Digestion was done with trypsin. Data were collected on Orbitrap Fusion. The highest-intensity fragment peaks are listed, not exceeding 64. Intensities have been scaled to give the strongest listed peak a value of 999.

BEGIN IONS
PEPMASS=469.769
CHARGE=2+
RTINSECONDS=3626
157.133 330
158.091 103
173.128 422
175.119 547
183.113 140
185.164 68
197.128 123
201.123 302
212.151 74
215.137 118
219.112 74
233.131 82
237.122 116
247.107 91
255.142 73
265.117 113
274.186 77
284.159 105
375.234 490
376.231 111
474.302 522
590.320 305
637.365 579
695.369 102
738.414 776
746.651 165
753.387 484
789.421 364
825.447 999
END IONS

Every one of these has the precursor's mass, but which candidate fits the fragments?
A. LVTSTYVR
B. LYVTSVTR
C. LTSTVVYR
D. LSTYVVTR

Choose D, LSTYVVTR.

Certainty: 0.95
Assigned peaks: y(1)-NH3 (158.09); a(2) (173.13); y(1) (175.12); b(2)-H2O (183.11); b(2) (201.12); internal TY-CO (237.12); internal TY-H2O (247.11); internal TY (265.12); b(3)-H2O (284.16); y(3) (375.23); y(4) (474.30); y(5) (637.37); y(6) (738.41); y(7) (825.45)